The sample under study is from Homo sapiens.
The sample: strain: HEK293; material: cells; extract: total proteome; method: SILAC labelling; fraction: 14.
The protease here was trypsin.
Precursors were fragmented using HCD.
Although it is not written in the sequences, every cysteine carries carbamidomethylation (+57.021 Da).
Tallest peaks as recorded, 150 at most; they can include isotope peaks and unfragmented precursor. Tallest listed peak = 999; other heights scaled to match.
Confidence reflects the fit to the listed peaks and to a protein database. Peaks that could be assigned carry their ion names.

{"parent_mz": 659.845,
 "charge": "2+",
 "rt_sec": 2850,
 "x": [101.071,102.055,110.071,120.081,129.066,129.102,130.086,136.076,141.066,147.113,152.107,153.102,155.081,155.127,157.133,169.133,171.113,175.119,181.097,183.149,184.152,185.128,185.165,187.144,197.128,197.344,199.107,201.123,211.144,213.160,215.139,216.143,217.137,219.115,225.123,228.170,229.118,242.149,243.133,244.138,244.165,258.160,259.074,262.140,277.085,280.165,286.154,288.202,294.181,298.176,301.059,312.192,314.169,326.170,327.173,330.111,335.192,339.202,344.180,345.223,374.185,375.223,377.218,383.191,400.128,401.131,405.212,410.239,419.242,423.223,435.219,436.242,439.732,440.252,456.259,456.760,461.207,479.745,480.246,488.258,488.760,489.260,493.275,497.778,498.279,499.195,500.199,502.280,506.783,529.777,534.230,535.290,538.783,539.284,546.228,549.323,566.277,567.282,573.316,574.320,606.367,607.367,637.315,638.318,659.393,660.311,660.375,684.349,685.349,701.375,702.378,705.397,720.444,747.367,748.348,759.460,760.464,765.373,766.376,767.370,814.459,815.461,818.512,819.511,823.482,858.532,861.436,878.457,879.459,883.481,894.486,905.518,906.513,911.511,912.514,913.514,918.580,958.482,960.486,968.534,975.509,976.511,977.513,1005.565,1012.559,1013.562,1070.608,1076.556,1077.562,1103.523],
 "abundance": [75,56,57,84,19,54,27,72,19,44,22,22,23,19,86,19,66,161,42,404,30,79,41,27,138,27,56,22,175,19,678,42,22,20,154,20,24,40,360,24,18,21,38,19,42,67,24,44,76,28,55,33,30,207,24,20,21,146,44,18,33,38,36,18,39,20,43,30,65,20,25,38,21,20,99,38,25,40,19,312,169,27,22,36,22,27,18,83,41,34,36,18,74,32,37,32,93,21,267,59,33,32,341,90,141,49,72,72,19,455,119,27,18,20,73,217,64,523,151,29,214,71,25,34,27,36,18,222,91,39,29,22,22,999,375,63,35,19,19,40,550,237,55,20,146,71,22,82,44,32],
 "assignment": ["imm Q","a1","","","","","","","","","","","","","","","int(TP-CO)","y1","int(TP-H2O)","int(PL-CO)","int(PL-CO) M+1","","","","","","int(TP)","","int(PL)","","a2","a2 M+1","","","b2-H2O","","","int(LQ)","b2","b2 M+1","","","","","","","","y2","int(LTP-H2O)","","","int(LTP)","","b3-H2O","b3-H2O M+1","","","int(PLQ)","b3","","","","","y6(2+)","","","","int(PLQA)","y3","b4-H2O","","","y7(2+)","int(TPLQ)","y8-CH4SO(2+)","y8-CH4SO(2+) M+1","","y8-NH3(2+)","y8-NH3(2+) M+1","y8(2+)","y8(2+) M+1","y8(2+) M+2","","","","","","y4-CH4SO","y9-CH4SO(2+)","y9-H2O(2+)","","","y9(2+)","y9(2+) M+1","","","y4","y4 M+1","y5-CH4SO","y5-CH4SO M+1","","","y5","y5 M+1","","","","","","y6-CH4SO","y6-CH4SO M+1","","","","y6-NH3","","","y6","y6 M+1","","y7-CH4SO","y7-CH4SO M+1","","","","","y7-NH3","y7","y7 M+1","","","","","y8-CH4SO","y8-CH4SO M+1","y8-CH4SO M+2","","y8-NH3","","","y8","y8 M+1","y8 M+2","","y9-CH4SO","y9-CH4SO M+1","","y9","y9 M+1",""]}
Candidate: ELTPLQAM[Oxidation]MLR, 95%
Monoisotopic mass: 1317.6785 Da
Backbone bonds with an ion: 9 of 10
From protein: WW domain-binding protein 11 (WBP11, Q9Y2W2)